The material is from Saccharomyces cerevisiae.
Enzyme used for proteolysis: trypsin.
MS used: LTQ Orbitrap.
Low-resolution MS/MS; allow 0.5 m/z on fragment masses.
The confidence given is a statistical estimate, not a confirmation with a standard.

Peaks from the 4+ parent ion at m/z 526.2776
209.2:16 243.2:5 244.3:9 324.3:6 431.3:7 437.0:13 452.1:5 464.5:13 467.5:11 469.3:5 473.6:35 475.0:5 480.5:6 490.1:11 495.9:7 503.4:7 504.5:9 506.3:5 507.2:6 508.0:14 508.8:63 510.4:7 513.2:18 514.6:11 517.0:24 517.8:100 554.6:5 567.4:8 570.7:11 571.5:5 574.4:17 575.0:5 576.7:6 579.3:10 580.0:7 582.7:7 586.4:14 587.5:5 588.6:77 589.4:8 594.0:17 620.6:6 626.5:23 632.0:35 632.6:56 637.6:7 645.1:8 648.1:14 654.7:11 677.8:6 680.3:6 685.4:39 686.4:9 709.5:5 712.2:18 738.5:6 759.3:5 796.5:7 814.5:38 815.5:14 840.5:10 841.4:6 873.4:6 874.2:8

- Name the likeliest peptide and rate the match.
  1. AHDVGSLDKDHIEVTQLPK (almost certain, 99%)

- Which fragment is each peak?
  209.2: b2
244.3: y2
324.3: b3
437.0: y11^3+
464.5: y8^2+
473.6: b13^3+
567.4: b6
579.3: b11-H2O^2+
586.4: y5
587.5: y5 isotope
588.6: b11^2+
594.0: y16^3+
632.0: y17^3+
654.7: y11^2+
680.3: b7
685.4: y6
686.4: y6 isotope
709.5: b13^2+
712.2: y12^2+
796.5: y7-H2O
814.5: y7
815.5: y7 isotope
840.5: y15^2+
873.4: b16^2+

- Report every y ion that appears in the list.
  y2, y5, y6, y7, y8, y11, y12, y15, y16 and y17.

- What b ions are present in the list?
  b2, b3, b6, b7, b11, b13 and b16.